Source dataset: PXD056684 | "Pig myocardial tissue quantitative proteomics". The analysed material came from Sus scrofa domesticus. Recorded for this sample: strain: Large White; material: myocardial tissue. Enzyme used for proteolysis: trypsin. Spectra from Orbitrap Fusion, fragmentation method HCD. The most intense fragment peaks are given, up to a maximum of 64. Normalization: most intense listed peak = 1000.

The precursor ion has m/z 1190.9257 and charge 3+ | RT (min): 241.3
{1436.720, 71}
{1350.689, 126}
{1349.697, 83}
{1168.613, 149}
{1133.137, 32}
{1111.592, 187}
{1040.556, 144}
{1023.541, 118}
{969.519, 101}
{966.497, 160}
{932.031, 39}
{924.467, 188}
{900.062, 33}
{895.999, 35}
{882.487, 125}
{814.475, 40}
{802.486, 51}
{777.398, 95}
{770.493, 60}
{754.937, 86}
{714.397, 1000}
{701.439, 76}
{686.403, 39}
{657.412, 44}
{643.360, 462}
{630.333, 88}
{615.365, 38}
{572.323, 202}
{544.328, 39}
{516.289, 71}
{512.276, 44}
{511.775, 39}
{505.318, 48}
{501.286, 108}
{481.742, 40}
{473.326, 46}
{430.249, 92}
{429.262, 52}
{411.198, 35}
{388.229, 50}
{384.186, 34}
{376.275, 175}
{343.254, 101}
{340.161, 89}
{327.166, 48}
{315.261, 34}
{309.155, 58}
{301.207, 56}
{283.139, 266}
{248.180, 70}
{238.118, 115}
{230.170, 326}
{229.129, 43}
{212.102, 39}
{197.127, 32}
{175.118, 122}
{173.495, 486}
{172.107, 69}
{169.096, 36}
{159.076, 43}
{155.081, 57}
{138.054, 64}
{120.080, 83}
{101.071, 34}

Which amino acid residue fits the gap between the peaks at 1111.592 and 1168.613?
The gap amounts to 57.021; the matching residue is glycine (G) at residue mass 57.021.

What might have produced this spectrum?
[TMT6plex]-AEAAAAPASAAGPGQMSFTFASPTQVFFNGANVR (secure)

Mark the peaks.
101.071 imm Q | 120.080 imm F | 155.081 internal-GP | 159.076 internal-AS | 169.096 internal-AP | 175.118 y1 | 212.102 internal-GPG | 230.170 tag ion | 283.139 internal-PGQ | 301.207 b1 | 309.155 internal-PTQ-18 | 327.166 internal-PTQ | 340.161 internal-GPGQ | 388.229 y3 | 430.249 b2 | 501.286 b3 | 512.276 y9^2 | 516.289 y5 | 544.328 a4 | 572.323 b4 | 615.365 a5 | 630.333 y6 | 643.360 b5 | 686.403 a6 | 714.397 b6 | 777.398 y7 | 882.487 b8 | 924.467 y8 | 969.519 b9 | 1023.541 y9 | 1040.556 b10 | 1111.592 b11 | 1168.613 b12 | 1349.697 y12 | 1350.689 y12 13C | 1436.720 y13